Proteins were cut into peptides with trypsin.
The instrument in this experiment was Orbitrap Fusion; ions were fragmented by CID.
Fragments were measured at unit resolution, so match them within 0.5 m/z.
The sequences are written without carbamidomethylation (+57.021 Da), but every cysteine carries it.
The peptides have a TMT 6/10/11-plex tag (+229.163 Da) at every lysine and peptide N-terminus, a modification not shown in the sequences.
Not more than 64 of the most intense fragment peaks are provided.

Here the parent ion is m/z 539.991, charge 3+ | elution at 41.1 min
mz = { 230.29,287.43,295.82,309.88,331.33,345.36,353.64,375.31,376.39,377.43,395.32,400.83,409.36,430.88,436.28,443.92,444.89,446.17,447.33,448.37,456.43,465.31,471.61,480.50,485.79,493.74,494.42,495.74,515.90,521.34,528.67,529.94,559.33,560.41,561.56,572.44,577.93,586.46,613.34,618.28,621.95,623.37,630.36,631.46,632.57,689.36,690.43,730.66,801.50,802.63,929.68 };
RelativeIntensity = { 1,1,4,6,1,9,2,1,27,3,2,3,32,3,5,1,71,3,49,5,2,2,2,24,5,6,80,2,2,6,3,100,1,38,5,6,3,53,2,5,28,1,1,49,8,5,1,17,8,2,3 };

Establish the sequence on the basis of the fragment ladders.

The uncharged mass of the precursor at m/z 539.991 (3+) is 1616.951 Da.

From the C-terminus, the y series, with water plus one proton (19.018) as its origin:
y1 376.39: +357.37 = K(+229.16)
y2 447.33: +70.94 = A
y3 560.41: +113.08 = L/I
y4 631.46: +71.05 = A
y5 730.66: +99.20 = V
y6 801.50: +70.84 = A
y7 929.68: +128.18 = Q
Step from the final y ion to the whole peptide (MH+): 688.28 = residues left unassigned

The b ladder begins at 1.007 (a proton) and is read from the N-terminus:
b? 618.28: +617.27 = residues left unassigned
b? 689.36: +71.08 = A

Result: <gap 617.27>AQAVALAK, incomplete where a mass is shown. L is written for L/I.

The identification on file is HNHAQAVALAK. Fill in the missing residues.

[TMT6plex]-HNH accounts for the 617.27 gap (calc. 617.324).
Total: 1616.952 Da calculated, 1616.951 Da from the precursor.

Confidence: almost certain
Ions assigned: 309.88 b3^2+, 345.36 b4^2+, 376.39 y1, 377.43 y1 iso1, 409.36 b5^2+, 444.89 b6^2+, 447.33 y2, 448.37 y2 iso1, 494.42 b7^2+, 529.94 b8^2+, 560.41 y3, 561.56 y3 iso1, 586.46 b9^2+, 618.28 b3, 621.95 b10^2+, 631.46 y4, 632.57 y4 iso1, 689.36 b4, 690.43 b4 iso1, 730.66 y5, 801.50 y6, 802.63 y6 iso1, 929.68 y7